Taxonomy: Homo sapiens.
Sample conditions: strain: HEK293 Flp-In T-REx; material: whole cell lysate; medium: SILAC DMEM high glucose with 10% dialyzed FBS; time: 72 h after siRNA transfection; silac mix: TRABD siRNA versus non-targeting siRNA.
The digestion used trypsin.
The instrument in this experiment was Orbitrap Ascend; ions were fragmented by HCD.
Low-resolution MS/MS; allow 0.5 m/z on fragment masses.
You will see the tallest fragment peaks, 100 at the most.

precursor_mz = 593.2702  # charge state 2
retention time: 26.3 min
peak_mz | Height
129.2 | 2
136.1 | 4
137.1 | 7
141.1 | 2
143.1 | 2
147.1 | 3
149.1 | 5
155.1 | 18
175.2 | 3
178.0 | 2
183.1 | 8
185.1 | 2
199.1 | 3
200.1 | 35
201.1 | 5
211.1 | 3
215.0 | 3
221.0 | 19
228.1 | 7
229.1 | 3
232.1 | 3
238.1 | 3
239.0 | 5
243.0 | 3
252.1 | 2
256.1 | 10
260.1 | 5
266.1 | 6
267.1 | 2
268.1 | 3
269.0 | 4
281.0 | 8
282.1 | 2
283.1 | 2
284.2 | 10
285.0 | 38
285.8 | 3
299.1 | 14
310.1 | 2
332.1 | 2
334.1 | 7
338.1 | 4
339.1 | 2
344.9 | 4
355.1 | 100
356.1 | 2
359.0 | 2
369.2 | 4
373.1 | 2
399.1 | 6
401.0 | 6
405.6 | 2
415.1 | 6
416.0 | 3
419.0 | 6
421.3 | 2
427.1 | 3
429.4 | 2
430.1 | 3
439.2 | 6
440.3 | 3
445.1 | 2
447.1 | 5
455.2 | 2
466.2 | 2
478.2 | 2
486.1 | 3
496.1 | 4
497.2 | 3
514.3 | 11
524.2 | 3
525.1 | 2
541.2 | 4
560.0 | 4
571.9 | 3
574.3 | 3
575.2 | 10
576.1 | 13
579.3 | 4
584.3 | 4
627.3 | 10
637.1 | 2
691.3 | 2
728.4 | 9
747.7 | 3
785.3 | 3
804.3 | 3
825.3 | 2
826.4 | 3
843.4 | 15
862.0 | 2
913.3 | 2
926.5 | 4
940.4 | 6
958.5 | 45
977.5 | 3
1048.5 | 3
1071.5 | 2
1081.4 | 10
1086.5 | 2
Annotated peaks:
m/z 155.1: y1 +K(+8)
m/z 284.2: y2 +E
m/z 399.1: y3 +D
m/z 514.3: y4 +D
m/z 627.3: y5 +I
m/z 728.4: y6 +T
m/z 843.4: y7 +D
m/z 958.5: y8 +D
m/z 1071.5: y9 +L
m/z 228.1: b2 +NL
m/z 825.3: y7-H2O
m/z 826.4: y7-NH3
m/z 940.4: y8-H2O
m/z 211.1: b2-NH3
m/z 541.2: b5-H2O
m/z 200.1: a2
Peptide call: NLDDTIDDEK(+8), probability 99%
Precursor mass error: -2.5 ppm; Matched intensity: 28%; Backbone bonds with an ion: 9 of 9; Order taken from the database: none